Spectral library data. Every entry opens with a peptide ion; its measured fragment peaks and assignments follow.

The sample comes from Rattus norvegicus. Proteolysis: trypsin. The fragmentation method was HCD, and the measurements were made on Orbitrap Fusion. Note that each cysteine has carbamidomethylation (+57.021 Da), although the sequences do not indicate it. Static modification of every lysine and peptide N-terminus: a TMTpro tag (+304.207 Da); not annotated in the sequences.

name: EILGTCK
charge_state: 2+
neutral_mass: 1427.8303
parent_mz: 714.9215
moz: [173.149,173.502,176.160,179.170,230.170,232.177,233.180,248.194,305.214,323.225,388.287,406.262,433.253,434.257,451.319,457.232,519.345,546.358,547.341,578.296,609.280,611.350,612.294,614.298,615.301,632.430,660.424,691.920,692.906,705.916,712.398,717.446,727.385,751.409,769.419,790.499,800.482,818.494,834.454,839.469,864.489,882.503,950.530,969.505,977.579,978.523,995.587,996.534,1035.526,1044.553,1124.629,1196.664,1199.674,1238.679,1250.689,1253.693,1254.699,1255.704,1256.702,1267.701,1268.700,1271.710,1272.714,1273.718]
h: [4,9,2,3,37,8,17,3,26,3,10,15,2,100,29,2,19,2,60,3,3,31,2,3,3,8,40,2,2,6,18,18,3,2,53,6,4,11,2,2,2,36,3,2,2,8,16,6,2,2,7,4,7,2,6,3,4,4,7,19,35,20,29,40]
assignment: [null,null,null,null,null,null,null,null,"whole tag",null,null,"a1",null,"b1","y1",null,"a2",null,"b2",null,null,"y2",null,null,null,"a3","b3",null,null,"p-H2O++","y3","b4",null,"y4-H2O","y4","a5","b5-H2O","b5",null,null,"y5-H2O","y5","a6",null,"y6-H2O","b6","y6",null,null,null,null,null,null,null,null,null,null,null,null,null,null,null,null,null]
Reliability: 99%

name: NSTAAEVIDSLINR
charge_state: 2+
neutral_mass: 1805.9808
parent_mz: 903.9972
moz: [120.081,136.076,158.093,173.128,173.500,175.119,201.123,230.170,232.177,233.180,244.093,272.136,305.215,323.225,348.257,376.252,390.304,418.299,419.258,420.242,433.273,440.232,451.321,465.336,487.290,489.266,489.767,504.311,506.289,523.299,546.358,548.374,578.420,602.363,606.359,647.355,678.375,719.442,749.413,789.444,820.490,821.492,878.455,895.984,918.487,929.541,930.548,977.525,986.659,987.661,1018.524,1019.528,1161.614,1201.664,1292.659,1302.712,1375.699,1629.833,1633.847,1635.848,1646.842,1647.842,1650.855,1652.864]
h: [24,13,11,10,79,87,11,51,12,17,9,15,59,20,16,16,8,22,27,9,29,8,56,19,8,9,13,10,10,14,12,14,12,100,10,17,13,22,9,9,18,25,26,13,11,11,13,14,14,32,18,27,13,8,9,8,8,10,11,8,25,60,31,52]
assignment: [null,null,"y1-NH3",null,null,"y1",null,null,null,null,null,"y2-NH3","whole tag",null,null,null,null,null,"b1",null,null,null,null,null,null,"b2-NH3",null,null,"b2",null,null,null,null,"y5",null,null,"b4",null,"b5",null,null,null,"b6",null,null,"y8",null,"b7",null,null,null,null,null,null,"b10",null,null,null,null,null,null,null,null,null]
Reliability: 99%

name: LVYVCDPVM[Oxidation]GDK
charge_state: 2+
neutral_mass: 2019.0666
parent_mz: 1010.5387
moz: [136.076,138.055,173.150,173.499,175.119,179.170,230.170,232.177,233.180,248.194,276.065,276.216,304.230,305.214,348.256,376.288,388.288,390.304,417.296,418.299,433.273,440.283,451.320,468.278,489.372,517.367,553.367,566.346,581.362,623.369,652.435,666.451,673.362,680.430,694.446,706.406,711.472,728.424,748.408,751.503,770.404,779.498,794.510,805.473,822.505,902.527,914.503,921.573,939.529,962.064,962.565,966.525,978.541,1017.554,1054.557,1140.639,1177.585,1222.680,1250.679,1276.655,1439.716,1505.769,1768.996,1800.960]
h: [3,5,4,13,4,3,33,6,11,5,3,5,4,45,4,3,11,34,6,100,3,13,58,52,8,64,8,8,48,23,8,4,3,52,41,24,5,3,4,6,8,25,7,4,35,64,29,9,6,3,15,18,17,6,40,4,8,5,5,4,6,4,3,4]
assignment: ["Y immonium",null,null,null,null,null,null,null,null,null,"CD internal",null,null,"whole tag",null,null,null,"a1",null,"b1",null,null,"y1",null,"a2","b2",null,"y2",null,"y3","a3",null,null,"b3",null,"y4-CH4SO",null,null,null,"a4","y4","b4",null,"y5-CH4SO",null,"y6-CH4SO",null,null,"b5",null,null,"y6","p-CH4SO++","y7-CH4SO","b6",null,"y8-CH4SO","a8","b8","y9-CH4SO","y10-CH4SO","b11-CH4SO",null,null]
Reliability: 99%